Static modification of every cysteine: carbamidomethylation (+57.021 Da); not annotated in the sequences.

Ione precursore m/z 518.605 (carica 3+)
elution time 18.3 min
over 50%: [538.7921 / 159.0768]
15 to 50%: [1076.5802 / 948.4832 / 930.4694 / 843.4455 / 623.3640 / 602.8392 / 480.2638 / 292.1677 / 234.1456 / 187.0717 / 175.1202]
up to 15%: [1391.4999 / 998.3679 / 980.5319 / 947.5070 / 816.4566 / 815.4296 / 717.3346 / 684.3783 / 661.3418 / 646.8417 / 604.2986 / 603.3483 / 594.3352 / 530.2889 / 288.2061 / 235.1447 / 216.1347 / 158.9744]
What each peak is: 234.1456: y2, 816.4566: y7, 1076.5802: y9, 538.7921: y9²⁺, 602.8392: y10²⁺, 684.3783: y11²⁺, 480.2638: y12³⁺, 187.0717: b2, 604.2986: b10²⁺, 216.1347: y2-H2O, 594.3352: y10-NH3²⁺, 159.0768: a2, 292.1677: int(YK)
Sequences that fit: {"DAYKPYDRPTLSK": 0.99}
Calculated monoisotopic mass: 1552.7886 Da | Explained intensity: 62% | Bond coverage: 7 of 12 | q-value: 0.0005 | Precursor neutral mass: 1552.793 Da

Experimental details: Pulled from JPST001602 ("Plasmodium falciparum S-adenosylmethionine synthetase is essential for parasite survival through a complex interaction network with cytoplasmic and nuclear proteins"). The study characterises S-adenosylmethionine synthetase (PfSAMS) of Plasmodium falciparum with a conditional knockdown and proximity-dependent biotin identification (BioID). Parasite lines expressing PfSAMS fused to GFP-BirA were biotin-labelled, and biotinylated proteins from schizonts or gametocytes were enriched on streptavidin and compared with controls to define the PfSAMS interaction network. Recorded for this sample: organism: Plasmodium falciparum; strain: NF54; extract: streptavidin pull-down of biotinylated proteins; method: nanoLC-MS/MS Orbitrap Exploris 480 DDA positive mode. Protein digestion was performed with trypsin. Peptides were fragmented with HCD.